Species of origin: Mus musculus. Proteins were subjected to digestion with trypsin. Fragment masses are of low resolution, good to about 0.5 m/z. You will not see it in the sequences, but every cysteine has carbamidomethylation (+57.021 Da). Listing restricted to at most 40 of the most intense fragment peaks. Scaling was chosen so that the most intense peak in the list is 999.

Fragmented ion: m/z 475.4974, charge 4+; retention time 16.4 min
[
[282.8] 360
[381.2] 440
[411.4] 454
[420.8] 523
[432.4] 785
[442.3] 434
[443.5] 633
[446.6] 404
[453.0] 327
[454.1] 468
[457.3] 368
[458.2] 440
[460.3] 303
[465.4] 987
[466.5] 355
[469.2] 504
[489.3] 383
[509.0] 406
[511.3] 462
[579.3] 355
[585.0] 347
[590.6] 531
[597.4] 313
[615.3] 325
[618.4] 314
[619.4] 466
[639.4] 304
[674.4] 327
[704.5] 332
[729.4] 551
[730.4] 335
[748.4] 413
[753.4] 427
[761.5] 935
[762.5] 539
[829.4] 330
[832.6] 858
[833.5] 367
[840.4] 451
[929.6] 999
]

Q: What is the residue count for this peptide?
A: 17 residues.

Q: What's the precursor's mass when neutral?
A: 1897.960 Da = 4 × (m/z − 1.00728).

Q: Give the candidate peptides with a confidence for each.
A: LQDQRQNSPAGSKENVK
Confidence: 99%
Could also be: n/a

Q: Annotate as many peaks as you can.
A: 489.3 [y4], 704.5 [y6], 761.5 [y7], 832.6 [y8], 929.6 [y9], 465.4 [y9++], 509.0 [y10++], 829.4 [y15++], 442.3 [b7++], 762.5 [y7 M+1], 833.5 [y8 M+1]